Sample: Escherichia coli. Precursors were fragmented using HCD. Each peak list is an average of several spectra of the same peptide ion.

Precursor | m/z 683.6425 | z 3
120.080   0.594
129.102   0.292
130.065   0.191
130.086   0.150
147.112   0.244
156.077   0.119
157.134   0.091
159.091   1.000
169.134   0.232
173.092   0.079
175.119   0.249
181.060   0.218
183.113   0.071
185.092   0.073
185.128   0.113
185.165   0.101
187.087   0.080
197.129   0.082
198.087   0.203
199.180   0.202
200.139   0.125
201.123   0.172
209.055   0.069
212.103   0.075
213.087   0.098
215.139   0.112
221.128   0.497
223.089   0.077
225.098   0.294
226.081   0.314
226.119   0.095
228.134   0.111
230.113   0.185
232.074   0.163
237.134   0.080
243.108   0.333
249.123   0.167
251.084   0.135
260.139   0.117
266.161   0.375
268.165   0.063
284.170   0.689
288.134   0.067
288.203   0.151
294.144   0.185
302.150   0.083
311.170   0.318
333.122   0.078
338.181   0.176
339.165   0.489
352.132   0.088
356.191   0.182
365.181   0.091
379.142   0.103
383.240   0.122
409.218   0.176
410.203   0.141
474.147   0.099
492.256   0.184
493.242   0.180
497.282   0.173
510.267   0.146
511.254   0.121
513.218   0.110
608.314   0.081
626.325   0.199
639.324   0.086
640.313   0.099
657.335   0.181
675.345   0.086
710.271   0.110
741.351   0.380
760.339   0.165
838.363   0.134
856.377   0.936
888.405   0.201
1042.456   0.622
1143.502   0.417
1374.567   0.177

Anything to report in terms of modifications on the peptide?
Modifications to report: none.

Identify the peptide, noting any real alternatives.
QNLATFCQTWDDENVHK
Assignment confidence: 99%

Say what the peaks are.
{"159.091": "Imm-W", "856.377": "y7", "284.170": "y2", "1042.456": "y8", "120.080": "Imm-F", "221.128": "internal TF-CO", "339.165": "b3-NH3", "1143.502": "y9", "741.351": "y6", "266.161": "y2-H2O", "243.108": "b2", "226.081": "b2-NH3", "225.098": "b2-H2O", "129.102": "y1-H2O", "147.112": "y1", "888.405": "b8-H2O", "626.325": "y5", "230.113": "internal QT", "356.191": "b3", "657.335": "b6-H2O", "1374.567": "y11", "338.181": "b3-H2O", "409.218": "b4-H2O", "497.282": "y4", "249.123": "internal TF", "760.339": "b7-H2O", "232.074": "internal CQ", "130.086": "y1-NH3", "510.267": "b5-H2O", "410.203": "b4-NH3", "251.084": "internal FC", "838.363": "y7-H2O", "200.139": "internal NL-CO", "383.240": "y3", "511.254": "b5-NH3", "260.139": "internal TW-CO", "185.128": "internal LA", "228.134": "internal NL", "513.218": "y8-NH3++", "379.142": "internal FCQ", "474.147": "internal DDEN", "157.134": "internal LA-CO", "352.132": "internal TFC", "675.345": "b6", "608.314": "y5-H2O", "237.134": "internal VH", "173.092": "internal AT", "333.122": "internal CQT", "223.089": "internal FC-CO", "212.103": "internal QT-H2O", "288.134": "internal TW"}

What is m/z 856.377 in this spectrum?
The signal at m/z 856.377 corresponds to y7, namely the last 7 residues (DDENVHK), charge 1+.

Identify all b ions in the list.
b2, b3 and b6.

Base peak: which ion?
At m/z 159.091: Imm-W, corresponding to the immonium ion of tryptophan.

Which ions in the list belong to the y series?
y1, y2, y3, y4, y5, y6, y7, y8, y9 and y11.